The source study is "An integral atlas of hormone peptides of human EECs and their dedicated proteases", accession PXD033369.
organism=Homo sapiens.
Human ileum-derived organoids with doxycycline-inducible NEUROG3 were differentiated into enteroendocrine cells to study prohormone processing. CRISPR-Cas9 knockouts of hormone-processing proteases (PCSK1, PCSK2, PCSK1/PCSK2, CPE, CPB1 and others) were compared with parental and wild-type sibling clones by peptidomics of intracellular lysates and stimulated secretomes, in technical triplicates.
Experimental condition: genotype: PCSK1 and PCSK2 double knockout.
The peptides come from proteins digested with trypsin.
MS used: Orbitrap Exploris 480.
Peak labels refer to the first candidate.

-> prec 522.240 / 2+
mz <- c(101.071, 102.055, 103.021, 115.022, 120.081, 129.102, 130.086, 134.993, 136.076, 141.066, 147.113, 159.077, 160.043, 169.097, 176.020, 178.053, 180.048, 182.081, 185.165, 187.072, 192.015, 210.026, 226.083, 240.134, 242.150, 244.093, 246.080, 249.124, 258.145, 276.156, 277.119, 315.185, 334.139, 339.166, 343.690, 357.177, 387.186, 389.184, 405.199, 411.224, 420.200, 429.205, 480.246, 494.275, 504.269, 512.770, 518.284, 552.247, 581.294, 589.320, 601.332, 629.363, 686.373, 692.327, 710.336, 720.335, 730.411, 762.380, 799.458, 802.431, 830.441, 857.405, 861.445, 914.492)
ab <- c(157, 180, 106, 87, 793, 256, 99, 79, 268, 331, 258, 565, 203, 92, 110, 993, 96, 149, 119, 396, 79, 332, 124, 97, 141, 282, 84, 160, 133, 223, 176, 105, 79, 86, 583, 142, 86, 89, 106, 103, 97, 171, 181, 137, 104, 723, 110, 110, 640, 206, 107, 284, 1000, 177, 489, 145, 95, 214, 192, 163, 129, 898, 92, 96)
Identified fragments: y1 = 147.113 | y2 = 276.156 | y4 = 480.246 | y5 = 581.294 | y6 = 710.336 | y7 = 857.405 | y7++ = 429.205 | b2 = 187.072 | b3 = 334.139 | y1-H2O = 129.102 | y1-NH3 = 130.086 | y2-H2O = 258.145 | y6-H2O = 692.327 | y7-H2O++ = 420.200 | a2 = 159.077 | Imm-E = 102.055 | Imm-F = 120.081
Candidate: GEFETGFEK
Certainty: 99%
Not ruled out: n/a
PTMs: none
Formula: C47H66N10O17
Calculated monoisotopic mass: 1042.4607 Da
Share of listed intensity explained: 37%
Bond coverage: 6 of 8
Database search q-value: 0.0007
Residues the ladder does not order: G1-E2, G6-F7